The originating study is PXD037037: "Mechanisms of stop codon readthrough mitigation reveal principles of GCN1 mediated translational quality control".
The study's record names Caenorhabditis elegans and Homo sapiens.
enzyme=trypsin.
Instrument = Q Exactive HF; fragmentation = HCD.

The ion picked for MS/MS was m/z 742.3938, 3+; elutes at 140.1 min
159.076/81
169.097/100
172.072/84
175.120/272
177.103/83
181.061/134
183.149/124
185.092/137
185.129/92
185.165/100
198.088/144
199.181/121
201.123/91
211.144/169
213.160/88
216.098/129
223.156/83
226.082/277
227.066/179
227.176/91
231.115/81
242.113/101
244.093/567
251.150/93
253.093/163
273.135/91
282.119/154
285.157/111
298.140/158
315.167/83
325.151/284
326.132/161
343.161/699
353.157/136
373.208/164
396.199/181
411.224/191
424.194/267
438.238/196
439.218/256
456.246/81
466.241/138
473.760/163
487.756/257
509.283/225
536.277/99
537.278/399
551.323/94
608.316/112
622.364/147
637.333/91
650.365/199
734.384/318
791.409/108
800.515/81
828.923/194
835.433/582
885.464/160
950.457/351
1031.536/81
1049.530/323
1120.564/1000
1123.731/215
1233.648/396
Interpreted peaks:
175.120,y1
637.333,y5
734.384,y6
835.433,y7
950.457,y8
1049.530,y9
1120.564,y10
1233.648,y11
828.923,y16 2+
885.464,y17 2+
244.093,b2
343.161,b3
456.246,b4
226.082,b2-H2O
227.066,b2-NH3
325.151,b3-H2O
326.132,b3-NH3
438.238,b4-H2O
439.218,b4-NH3
551.323,b5-H2O
487.756,b10-H2O 2+
216.098,a2
315.167,a3
159.076,internal AS
185.129,internal IA
185.165,internal VI-CO
199.181,internal II-CO
213.160,internal VI
223.156,internal HI-CO
227.176,internal II
251.150,internal HI
282.119,internal SGH
353.157,internal ASGH
Possible sequences: {"QDVIIAASGHIAVDTPFSVER": 0.99}
Calculated mass: 2224.1488 Da | Matched intensity: 64% | Bond coverage: 12 of 20 | From protein: Peptidyl-prolyl cis-trans isomerase 5 (cyn-5, P52013) | Measured neutral mass: 2224.160 Da